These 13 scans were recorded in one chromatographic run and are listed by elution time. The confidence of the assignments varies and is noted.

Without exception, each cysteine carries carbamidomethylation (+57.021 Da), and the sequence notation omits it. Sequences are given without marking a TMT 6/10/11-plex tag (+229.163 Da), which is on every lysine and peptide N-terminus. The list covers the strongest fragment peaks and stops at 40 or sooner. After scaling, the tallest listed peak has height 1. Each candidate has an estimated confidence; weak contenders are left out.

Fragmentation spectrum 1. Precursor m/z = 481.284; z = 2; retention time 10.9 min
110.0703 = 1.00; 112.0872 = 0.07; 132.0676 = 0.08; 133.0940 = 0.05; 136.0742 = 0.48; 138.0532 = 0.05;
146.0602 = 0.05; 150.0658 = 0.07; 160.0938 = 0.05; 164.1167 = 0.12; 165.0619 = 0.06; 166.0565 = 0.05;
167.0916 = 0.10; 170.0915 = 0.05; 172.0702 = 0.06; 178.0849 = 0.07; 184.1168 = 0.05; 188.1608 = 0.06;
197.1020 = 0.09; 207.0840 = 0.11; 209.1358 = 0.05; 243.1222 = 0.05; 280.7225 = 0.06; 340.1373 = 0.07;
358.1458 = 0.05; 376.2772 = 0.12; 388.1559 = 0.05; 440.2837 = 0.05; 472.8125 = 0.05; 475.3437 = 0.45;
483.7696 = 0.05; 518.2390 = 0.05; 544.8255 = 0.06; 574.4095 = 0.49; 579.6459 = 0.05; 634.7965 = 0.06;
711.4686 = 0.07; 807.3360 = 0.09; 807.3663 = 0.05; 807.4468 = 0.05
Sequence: no reliable match
Neutral mass: 960.553 Da

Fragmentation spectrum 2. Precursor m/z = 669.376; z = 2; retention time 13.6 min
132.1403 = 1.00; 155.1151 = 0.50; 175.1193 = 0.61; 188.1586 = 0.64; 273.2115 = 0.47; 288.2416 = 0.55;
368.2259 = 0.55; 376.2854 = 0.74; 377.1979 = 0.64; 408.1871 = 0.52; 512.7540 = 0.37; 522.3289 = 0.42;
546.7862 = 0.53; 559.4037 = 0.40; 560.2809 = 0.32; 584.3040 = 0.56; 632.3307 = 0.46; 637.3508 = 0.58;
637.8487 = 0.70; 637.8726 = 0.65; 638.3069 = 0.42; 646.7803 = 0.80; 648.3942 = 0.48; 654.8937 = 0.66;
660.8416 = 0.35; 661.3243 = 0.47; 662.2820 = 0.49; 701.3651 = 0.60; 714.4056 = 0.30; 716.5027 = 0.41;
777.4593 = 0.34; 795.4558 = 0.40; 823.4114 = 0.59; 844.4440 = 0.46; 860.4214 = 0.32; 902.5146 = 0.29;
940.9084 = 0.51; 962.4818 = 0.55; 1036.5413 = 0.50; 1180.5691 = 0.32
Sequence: not identified
Neutral mass: 1336.737 Da

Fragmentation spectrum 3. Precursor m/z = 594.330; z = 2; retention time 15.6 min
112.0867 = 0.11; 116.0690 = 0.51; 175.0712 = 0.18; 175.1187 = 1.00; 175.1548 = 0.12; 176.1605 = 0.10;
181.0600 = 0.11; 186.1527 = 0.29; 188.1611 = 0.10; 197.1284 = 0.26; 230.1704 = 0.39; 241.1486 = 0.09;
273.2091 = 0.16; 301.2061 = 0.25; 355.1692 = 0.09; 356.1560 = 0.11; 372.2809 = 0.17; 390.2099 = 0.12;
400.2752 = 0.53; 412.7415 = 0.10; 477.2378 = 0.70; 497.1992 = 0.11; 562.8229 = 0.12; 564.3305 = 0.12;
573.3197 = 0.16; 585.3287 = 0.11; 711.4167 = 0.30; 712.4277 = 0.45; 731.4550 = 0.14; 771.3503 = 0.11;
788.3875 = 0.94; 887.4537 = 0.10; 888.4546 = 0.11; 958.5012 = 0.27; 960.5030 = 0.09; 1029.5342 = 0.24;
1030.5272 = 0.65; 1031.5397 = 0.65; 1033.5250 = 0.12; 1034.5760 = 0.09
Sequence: AVPVDSSQR
Confidence in the match: fair, 70%
Alternative assignments: n/a
Neutral mass: 1186.645 Da
Peak identities: 175.1187 -> y1; 390.2099 -> y3; 477.2378 -> y4; 788.3875 -> y7; 887.4537 -> y8; 301.2061 -> b1; 400.2752 -> b2; 711.4167 -> b5; 771.3503 -> y7-NH3; 273.2091 -> a1; 372.2809 -> a2; 585.3287 -> precursor-H2O++; 175.0712 -> int. SS; 197.1284 -> int. VP; 112.0867 -> imm(R-NH3); 230.1704 -> cleaved tag; 888.4546 -> y8 isotope

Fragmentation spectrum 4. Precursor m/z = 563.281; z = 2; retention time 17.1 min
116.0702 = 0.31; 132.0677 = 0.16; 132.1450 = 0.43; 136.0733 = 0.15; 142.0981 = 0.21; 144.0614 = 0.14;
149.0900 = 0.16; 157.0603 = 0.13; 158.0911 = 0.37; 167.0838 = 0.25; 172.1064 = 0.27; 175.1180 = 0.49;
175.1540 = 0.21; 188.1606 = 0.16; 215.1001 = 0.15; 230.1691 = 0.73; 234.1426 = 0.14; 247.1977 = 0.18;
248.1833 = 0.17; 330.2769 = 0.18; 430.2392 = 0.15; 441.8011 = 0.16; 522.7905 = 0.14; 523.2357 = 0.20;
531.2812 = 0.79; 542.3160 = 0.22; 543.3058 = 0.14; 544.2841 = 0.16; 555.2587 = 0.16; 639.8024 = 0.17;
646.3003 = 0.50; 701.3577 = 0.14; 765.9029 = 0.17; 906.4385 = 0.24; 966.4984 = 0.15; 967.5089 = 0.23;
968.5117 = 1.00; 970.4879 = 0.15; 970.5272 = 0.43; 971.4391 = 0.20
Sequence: unknown
Neutral mass: 1124.547 Da

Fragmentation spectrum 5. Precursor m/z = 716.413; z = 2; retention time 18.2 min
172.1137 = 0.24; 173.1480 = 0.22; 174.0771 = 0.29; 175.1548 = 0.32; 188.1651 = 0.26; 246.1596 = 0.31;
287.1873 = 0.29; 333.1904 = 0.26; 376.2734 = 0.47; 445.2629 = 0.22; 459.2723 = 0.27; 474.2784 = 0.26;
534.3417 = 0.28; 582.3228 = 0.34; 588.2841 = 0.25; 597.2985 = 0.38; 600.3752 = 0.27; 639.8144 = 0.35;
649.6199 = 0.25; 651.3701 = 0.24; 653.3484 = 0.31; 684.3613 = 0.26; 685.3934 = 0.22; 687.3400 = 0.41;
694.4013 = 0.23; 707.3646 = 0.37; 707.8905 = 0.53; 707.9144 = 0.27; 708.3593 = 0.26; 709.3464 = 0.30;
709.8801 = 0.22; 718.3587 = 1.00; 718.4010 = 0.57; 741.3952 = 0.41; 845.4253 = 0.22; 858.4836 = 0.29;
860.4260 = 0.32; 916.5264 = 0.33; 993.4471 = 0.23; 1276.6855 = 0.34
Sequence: GQTPQDVTK
Confidence in the match: tentative, 45%
Alternative assignments: n/a
Neutral mass: 1430.811 Da
Peak identities: 376.2734 -> y1; 916.5264 -> y6; 287.1873 -> b1; 741.3952 -> b5; 707.8905 -> precursor-NH3++

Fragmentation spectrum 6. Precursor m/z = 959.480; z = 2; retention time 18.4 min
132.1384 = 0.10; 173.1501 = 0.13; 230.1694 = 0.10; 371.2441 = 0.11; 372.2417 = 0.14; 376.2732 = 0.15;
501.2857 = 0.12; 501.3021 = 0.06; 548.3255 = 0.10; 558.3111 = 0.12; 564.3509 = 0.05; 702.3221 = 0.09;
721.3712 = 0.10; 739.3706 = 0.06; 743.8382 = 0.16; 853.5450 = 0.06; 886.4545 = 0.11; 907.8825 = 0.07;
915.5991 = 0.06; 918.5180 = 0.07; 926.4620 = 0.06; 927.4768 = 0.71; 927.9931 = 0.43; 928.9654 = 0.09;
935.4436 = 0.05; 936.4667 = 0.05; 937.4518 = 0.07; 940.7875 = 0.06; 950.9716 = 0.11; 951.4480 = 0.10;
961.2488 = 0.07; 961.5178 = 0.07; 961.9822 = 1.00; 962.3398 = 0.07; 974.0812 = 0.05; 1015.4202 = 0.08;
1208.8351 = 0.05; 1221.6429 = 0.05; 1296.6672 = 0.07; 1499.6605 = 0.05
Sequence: AAEGYSQPSM(ox)SSTK
Confidence in the match: good, 90%
Alternative assignments: n/a
Matched intensity: 19% | Neutral mass: 1916.945 Da
Peak identities: 376.2732 -> y1; 564.3509 -> y3; 372.2417 -> b2; 501.2857 -> b3; 558.3111 -> b4; 721.3712 -> b5; 936.4667 -> b7; 1296.6672 -> y10-CH4SO; 950.9716 -> precursor-NH3++; 230.1694 -> cleaved tag

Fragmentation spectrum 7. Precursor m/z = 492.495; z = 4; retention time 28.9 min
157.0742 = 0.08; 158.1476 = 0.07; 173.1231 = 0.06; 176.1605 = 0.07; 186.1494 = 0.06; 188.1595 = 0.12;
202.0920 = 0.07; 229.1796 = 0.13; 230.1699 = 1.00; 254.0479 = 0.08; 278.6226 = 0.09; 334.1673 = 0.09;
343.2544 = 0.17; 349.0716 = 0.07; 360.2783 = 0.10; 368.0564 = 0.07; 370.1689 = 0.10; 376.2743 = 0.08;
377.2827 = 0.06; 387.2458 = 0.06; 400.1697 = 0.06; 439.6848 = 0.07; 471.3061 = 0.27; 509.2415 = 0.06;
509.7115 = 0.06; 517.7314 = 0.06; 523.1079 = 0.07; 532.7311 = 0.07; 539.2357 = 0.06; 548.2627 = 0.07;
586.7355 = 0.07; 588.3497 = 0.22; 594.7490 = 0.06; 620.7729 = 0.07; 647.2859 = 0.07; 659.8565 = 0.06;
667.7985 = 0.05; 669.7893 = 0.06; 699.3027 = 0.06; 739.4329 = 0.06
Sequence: unassigned
Neutral mass: 1965.951 Da

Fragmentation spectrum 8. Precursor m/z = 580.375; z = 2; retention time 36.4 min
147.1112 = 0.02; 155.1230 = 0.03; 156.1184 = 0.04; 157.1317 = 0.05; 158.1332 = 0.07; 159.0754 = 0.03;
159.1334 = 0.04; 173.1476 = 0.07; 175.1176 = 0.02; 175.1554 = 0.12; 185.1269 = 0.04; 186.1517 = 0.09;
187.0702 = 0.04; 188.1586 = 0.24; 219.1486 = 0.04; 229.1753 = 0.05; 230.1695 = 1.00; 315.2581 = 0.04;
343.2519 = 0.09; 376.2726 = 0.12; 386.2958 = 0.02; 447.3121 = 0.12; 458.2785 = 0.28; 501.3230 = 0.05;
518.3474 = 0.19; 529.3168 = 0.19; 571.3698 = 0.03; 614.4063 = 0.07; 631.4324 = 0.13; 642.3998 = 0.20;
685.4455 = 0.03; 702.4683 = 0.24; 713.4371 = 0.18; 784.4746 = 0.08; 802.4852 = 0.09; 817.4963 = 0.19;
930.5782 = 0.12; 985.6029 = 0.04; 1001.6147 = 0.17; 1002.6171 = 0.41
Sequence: LDLAAAK
Confidence in the match: fair, 80%
Alternative assignments: n/a
Neutral mass: 1158.735 Da
Peak identities: 376.2726 -> y1; 447.3121 -> y2; 518.3474 -> y3; 702.4683 -> y5; 817.4963 -> y6; 343.2519 -> b1; 458.2785 -> b2; 571.3698 -> b3; 642.3998 -> b4; 713.4371 -> b5; 784.4746 -> b6; 501.3230 -> y3-NH3; 685.4455 -> y5-NH3; 315.2581 -> a1; 614.4063 -> a4; 230.1695 -> cleaved tag

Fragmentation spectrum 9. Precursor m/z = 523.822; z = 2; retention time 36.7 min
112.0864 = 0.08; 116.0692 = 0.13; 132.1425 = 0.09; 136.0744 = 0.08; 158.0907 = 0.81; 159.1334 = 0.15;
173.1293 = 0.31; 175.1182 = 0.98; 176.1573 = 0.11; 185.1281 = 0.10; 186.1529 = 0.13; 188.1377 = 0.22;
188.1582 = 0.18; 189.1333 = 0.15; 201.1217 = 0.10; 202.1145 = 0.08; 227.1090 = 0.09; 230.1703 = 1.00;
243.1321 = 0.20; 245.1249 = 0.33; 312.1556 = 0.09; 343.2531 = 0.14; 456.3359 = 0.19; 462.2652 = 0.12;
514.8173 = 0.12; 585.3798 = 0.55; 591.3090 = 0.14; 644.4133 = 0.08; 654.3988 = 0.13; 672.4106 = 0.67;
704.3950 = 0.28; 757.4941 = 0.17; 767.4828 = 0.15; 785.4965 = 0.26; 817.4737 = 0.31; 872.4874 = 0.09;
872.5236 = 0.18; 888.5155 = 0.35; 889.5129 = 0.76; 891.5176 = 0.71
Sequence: LLESISR
Confidence in the match: good, 90%
Alternative assignments: n/a
Matched intensity: 65% | Neutral mass: 1045.629 Da
Peak identities: 175.1182 -> y1; 462.2652 -> y4; 591.3090 -> y5; 704.3950 -> y6; 343.2531 -> b1; 456.3359 -> b2; 585.3798 -> b3; 672.4106 -> b4; 785.4965 -> b5; 872.5236 -> b6; 158.0907 -> y1-NH3; 245.1249 -> y2-NH3; 654.3988 -> b4-H2O; 767.4828 -> b5-H2O; 644.4133 -> a4; 757.4941 -> a5; 514.8173 -> precursor-H2O++; 173.1293 -> int. SI-CO; 201.1217 -> int. SI; 243.1321 -> int. LE; 112.0864 -> imm(R-NH3); 230.1703 -> cleaved tag

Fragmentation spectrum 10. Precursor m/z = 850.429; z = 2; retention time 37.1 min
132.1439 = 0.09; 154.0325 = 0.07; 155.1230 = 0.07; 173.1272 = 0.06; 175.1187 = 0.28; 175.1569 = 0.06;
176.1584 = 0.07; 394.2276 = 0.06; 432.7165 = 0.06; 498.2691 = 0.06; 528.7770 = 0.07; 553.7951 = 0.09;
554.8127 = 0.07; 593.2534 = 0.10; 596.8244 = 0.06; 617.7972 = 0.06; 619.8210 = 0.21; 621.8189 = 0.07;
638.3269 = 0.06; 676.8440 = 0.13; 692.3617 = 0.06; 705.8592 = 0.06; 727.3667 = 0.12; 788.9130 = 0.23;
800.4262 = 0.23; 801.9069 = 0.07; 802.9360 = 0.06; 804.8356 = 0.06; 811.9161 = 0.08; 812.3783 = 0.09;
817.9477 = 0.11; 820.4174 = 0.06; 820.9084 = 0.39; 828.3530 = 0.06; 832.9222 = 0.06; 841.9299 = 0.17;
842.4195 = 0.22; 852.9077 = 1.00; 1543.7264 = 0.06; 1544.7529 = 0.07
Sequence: unidentified
Neutral mass: 1698.843 Da

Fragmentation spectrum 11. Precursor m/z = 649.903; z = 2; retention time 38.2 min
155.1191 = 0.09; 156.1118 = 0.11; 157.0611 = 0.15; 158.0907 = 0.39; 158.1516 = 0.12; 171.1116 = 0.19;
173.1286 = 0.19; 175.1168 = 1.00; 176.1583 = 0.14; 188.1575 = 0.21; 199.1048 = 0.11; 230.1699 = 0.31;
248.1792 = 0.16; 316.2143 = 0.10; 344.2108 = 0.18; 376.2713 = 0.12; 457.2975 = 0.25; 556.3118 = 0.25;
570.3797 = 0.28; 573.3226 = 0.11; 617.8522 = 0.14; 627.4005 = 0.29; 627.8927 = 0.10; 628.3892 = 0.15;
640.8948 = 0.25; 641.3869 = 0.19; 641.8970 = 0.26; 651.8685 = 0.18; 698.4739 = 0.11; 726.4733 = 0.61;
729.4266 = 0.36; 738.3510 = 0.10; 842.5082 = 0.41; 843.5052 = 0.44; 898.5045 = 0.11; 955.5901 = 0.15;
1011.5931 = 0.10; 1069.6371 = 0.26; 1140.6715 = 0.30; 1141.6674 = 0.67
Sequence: NIIGVPTSIR
Confidence in the match: good, 95%
Alternative assignments: n/a
Matched intensity: 61% | Neutral mass: 1297.791 Da
Peak identities: 175.1168 -> y1; 729.4266 -> y7; 842.5082 -> y8; 955.5901 -> y9; 344.2108 -> b1; 457.2975 -> b2; 570.3797 -> b3; 627.4005 -> b4; 726.4733 -> b5; 1011.5931 -> b8; 158.0907 -> y1-NH3; 556.3118 -> y5-NH3; 316.2143 -> a1; 698.4739 -> a5; 640.8948 -> precursor-H2O++; 641.3869 -> precursor-NH3++; 171.1116 -> int. IG; 230.1699 -> cleaved tag; 843.5052 -> y8 isotope

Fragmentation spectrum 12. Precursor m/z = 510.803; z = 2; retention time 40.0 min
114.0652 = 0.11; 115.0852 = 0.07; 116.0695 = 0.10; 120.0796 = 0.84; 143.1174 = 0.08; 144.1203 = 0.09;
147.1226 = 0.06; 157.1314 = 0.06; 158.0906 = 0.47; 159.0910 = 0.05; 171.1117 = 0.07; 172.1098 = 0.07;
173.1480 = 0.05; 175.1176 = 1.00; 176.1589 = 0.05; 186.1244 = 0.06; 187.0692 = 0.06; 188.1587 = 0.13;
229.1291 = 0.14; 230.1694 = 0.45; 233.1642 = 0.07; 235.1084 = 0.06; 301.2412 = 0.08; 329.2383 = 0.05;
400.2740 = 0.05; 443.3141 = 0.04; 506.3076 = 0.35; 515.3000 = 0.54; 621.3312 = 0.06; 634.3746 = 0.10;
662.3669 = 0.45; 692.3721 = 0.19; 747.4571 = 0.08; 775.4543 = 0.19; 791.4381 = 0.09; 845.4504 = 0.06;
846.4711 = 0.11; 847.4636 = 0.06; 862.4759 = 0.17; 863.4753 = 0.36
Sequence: VADFLAR
Confidence in the match: good, 95%
Alternative assignments: n/a
Matched intensity: 71% | Neutral mass: 1019.591 Da
Peak identities: 175.1176 -> y1; 506.3076 -> y4; 621.3312 -> y5; 692.3721 -> y6; 329.2383 -> b1; 400.2740 -> b2; 515.3000 -> b3; 662.3669 -> b4; 775.4543 -> b5; 158.0906 -> y1-NH3; 229.1291 -> y2-NH3; 301.2412 -> a1; 634.3746 -> a4; 747.4571 -> a5; 187.0692 -> int. AD; 120.0796 -> imm(F); 230.1694 -> cleaved tag

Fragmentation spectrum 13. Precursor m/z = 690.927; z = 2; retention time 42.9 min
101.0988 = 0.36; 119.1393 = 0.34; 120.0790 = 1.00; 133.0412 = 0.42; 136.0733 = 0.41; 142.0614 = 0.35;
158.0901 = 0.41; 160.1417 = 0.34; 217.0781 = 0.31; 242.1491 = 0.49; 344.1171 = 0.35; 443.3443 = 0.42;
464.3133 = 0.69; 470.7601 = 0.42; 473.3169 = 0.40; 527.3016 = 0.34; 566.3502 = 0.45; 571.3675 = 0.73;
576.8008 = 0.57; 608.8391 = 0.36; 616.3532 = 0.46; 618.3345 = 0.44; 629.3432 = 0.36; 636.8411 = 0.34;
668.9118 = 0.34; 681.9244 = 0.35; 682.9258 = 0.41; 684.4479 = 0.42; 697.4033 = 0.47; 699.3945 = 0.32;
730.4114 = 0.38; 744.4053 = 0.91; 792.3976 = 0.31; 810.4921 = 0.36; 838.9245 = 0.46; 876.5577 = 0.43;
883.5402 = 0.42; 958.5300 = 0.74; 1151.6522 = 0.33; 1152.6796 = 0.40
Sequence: no reliable match
Neutral mass: 1379.839 Da

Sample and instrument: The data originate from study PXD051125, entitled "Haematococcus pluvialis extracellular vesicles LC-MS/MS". The proteins had been digested by trypsin.